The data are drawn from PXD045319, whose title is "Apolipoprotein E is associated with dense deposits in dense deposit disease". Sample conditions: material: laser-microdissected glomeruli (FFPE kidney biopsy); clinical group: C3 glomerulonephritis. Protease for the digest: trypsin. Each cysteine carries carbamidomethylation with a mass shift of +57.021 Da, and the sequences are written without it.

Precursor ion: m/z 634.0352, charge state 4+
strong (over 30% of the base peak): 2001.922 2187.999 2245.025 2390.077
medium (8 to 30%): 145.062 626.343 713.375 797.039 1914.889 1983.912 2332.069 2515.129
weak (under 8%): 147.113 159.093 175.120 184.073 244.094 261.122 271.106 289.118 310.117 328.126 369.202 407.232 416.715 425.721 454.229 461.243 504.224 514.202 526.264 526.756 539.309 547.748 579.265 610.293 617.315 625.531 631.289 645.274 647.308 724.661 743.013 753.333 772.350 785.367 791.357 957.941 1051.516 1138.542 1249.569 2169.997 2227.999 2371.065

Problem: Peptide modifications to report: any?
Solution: None to report.

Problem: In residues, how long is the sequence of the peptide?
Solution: The peptide is 26 residues long.

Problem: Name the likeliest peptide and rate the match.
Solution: {"GSGSGWSSSRGPYESGSGHSSGLGHR": 0.99}

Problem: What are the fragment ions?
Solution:
145.062 → b2
159.093 → imm(W)
175.120 → y1
184.073 → b3-H2O
261.122 → a4
271.106 → b4-H2O
289.118 → b4
328.126 → b5-H2O
369.202 → y3
416.715 → y8-H2O(2+)
425.721 → y8(2+)
454.229 → y9(2+)
514.202 → b6-H2O
526.264 → y11(2+)
539.309 → y5
626.343 → y6
713.375 → y7
797.039 → y24(3+)
957.941 → y19(2+)
1051.516 → y11
1138.542 → y12
1249.569 → y13-H2O
1914.889 → y19
1983.912 → y20-H2O
2001.922 → y20
2169.997 → y21-H2O
2187.999 → y21
2227.999 → y22-NH3
2245.025 → y22
2332.069 → y23
2371.065 → y24-H2O